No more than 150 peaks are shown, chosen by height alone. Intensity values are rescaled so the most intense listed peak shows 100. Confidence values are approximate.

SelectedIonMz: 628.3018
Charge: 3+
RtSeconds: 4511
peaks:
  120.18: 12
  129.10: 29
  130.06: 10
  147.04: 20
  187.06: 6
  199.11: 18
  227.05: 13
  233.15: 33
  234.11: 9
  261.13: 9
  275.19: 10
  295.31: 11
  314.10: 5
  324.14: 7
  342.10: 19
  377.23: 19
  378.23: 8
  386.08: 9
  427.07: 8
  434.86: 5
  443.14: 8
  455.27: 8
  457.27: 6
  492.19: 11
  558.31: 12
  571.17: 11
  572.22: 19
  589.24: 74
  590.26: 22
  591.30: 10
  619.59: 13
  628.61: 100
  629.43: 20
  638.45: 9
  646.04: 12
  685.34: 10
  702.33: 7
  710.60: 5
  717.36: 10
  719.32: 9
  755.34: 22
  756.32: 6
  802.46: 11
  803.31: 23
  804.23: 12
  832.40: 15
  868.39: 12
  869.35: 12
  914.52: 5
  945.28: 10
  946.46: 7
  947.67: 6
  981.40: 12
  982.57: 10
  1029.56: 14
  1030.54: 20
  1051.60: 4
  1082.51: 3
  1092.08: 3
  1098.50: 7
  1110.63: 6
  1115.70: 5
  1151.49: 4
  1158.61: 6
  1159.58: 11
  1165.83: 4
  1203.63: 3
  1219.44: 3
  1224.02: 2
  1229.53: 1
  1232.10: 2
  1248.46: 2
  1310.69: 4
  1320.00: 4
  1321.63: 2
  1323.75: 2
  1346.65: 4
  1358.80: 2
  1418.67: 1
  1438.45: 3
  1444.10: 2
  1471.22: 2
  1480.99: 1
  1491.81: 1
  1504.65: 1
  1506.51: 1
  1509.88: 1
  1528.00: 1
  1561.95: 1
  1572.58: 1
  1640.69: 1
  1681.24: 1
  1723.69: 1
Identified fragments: 147.04 y(1) +K, 377.23 y(3) +TE, 492.19 y(4) +D, 589.24 y(5) +P, 295.31 y(5)^2, 702.33 y(6) +L, 803.31 y(7) +T, 1051.60 y(9) +IC(+31.99), 619.59 y(11)^2 +AD, 261.13 b(2) +LF, 324.14 b(5)^2 +TFH, 717.36 b(6) +A, 832.40 b(7) +D, 869.35 b(15)^2, 129.10 y(1)-H2O, 571.17 y(5)-H2O, 572.22 y(5)-NH3, 685.34 y(6)-NH3, 1219.44 y(11)-H2O, 233.15 a(2), 120.18 imm. F, 590.26 y(5) M+1
Candidate peptides:
  LFTFHADIC(+31.99)TLPDTEK [good, 90%]
Modifications: dioxidation on C9; Formula: C84H127N19O28S; Explained intensity: 40%; Cleavages seen: 10 of 15; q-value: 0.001; Protein: Albumin (ALB, P02769); Location: 529-544; Taxon: Bos taurus; Order not shown by the fragments: L1-F2, T3-H5, I8-C9, T14-E15

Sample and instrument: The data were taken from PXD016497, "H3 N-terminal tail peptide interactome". Derived from Xenopus laevis. Conditions of this sample: material: egg extract; extract: biotinylated H3.3 N-terminal tail peptide pull-down, streptavidin beads. Peptides were produced with trypsin as the protease. Precursors were fragmented using HCD; instrument: Orbitrap Fusion. Expect fragment mass errors of up to 0.5 m/z.